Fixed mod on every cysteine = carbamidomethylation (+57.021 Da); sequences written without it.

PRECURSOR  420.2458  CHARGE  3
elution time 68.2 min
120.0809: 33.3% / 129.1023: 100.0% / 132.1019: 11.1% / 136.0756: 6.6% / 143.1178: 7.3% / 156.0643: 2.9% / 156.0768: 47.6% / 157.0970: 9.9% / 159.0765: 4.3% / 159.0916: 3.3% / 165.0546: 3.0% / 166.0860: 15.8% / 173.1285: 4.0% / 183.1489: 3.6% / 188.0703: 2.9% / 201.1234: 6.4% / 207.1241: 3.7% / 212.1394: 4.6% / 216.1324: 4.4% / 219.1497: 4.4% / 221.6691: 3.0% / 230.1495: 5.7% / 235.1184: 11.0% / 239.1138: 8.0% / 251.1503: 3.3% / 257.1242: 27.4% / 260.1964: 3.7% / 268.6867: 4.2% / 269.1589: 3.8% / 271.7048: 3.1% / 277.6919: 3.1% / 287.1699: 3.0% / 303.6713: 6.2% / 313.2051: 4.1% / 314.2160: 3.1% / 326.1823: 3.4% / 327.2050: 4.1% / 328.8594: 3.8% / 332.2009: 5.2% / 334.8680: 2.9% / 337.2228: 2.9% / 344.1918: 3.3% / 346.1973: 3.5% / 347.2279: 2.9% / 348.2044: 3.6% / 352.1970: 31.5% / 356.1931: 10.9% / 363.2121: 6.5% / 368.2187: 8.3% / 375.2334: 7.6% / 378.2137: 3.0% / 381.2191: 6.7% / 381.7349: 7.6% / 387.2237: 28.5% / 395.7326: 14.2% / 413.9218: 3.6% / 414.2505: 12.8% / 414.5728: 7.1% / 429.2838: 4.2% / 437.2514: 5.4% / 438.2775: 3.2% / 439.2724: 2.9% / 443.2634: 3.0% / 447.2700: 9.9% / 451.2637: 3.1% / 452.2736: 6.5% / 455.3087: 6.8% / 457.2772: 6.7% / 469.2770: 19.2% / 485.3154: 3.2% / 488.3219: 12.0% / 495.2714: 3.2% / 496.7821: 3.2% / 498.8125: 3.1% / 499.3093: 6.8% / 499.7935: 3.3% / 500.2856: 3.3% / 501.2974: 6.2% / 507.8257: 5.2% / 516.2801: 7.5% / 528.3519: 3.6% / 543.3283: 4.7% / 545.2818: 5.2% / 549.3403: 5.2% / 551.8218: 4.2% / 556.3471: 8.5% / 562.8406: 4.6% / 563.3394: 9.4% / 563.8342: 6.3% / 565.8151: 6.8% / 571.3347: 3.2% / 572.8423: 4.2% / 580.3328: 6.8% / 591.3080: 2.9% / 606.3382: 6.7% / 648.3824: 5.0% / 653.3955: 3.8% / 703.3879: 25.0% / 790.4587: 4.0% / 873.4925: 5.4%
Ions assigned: 129.1023 = a2+, 156.0768 = y1+, 157.0970 = b2+, 159.0765 = int(GT), 173.1285 = int(VT-CO), 201.1234 = int(VT), 207.1241 = int(PH-CO), 230.1495 = a3+, 235.1184 = int(PH), 239.1138 = y2-H2O+, 251.1503 = int(HL), 257.1242 = y2+, 269.1589 = int(GTK-H2O), 287.1699 = int(GTK), 303.6713 = y5++, 327.2050 = b7++, 344.1918 = int(GTKG), 348.2044 = int(IPH), 352.1970 = y6++, 356.1931 = y3+, 368.2187 = y10+++, 387.2237 = b8-NH3++, 395.7326 = b8++, 414.5728 = precursor-NH3+++, 437.2514 = y8++, 443.2634 = b5+, 447.2700 = int(PHLV), 451.2637 = y4-H2O+, 452.2736 = b9++, 469.2770 = y4+, 501.2974 = y9++, 528.3519 = a6+, 543.3283 = b11-H2O++, 551.8218 = y10++, 556.3471 = b6+, 580.3328 = y11++, 606.3382 = y5+, 653.3955 = b7+, 703.3879 = y6+, 790.4587 = b8+, 873.4925 = y8+
Ranked matches:
1. VGTKGIPHLVTH (confidence 99%)
PTMs: none; Molecular formula: C57H95N17O15; Theoretical neutral mass: 1257.7194 Da; Residues the ladder does not order: none

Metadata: This one is from Homo sapiens. The sample: strain: HEK 293T; extract: chymotrypsin digest. Digestion: chymotrypsin. Instrument: Q Exactive, HCD.